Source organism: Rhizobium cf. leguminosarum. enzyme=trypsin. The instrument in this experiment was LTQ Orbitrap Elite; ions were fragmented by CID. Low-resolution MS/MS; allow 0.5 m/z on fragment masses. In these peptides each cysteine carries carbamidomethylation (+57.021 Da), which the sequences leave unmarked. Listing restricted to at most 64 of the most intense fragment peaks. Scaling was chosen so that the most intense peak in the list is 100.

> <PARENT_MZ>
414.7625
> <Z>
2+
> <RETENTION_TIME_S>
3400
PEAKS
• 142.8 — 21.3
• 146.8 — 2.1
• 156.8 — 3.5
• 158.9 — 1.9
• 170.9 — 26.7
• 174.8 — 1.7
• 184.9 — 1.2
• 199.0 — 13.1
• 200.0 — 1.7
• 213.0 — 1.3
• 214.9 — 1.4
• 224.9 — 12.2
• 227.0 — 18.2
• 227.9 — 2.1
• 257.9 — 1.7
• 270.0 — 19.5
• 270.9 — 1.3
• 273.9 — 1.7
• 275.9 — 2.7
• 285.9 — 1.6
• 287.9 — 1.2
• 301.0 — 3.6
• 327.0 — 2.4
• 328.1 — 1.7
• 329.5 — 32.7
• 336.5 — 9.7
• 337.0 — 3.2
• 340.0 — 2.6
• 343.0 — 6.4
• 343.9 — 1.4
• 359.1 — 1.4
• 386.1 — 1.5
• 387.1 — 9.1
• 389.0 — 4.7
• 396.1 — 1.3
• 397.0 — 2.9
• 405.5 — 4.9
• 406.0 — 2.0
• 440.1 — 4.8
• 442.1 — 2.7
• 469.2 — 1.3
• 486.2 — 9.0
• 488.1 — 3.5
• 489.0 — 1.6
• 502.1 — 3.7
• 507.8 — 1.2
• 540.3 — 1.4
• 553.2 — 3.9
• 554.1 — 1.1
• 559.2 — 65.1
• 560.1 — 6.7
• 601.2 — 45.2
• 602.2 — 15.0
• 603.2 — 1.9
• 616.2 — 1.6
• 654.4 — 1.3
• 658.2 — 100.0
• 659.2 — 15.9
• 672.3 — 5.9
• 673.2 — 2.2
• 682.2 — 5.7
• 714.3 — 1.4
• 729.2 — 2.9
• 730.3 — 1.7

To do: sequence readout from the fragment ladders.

In neutral form, the 2+ precursor at m/z 414.7625 has a mass of 827.510 Da.

y ions read from the C-terminal end; the starting point is water plus a proton (19.018):
y1 146.8: +127.8 = K/Q
y2 275.9: +129.1 = E
y3 389.0: +113.1 = L/I
y4 502.1: +113.1 = L/I
y5 559.2: +57.1 = G
y6 658.2: +99.0 = V
From the last y ion up to MH+: 170.3 = a mass that would fit A + V, or G + L/I

b ions read from the N-terminal end; the starting point is a proton (1.007):
b2 170.9: +169.9 = a mass that would fit A + V, or G + L/I
b3 270.0: +99.1 = V
b4 327.0: +57.0 = G
b5 440.1: +113.1 = L/I
b6 553.2: +113.1 = L/I
b7 682.2: +129.0 = E
Delta (MH+ - H2O - last b): 128.3 = K/Q

Sequence with mass gaps: [169.9]VGLLE(K/Q). Each L may be isoleucine.

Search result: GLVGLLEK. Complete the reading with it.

GL weighs 170.106, for the gap of 169.9.
The peptide's calculated mass is 827.512 Da.

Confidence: 98%
Peak labels: 146.8 y1 +K; 275.9 y2 +E; 389.0 y3 +L; 502.1 y4 +L; 559.2 y5 +G; 658.2 y6 +V; 329.5 y6++; 170.9 b2 +GL; 270.0 b3 +V; 327.0 b4 +G; 440.1 b5 +L; 553.2 b6 +L; 682.2 b7 +E; 142.8 a2; 405.5 parent-H2O++; 554.1 b6 isotope; 560.1 y5 isotope; 659.2 y6 isotope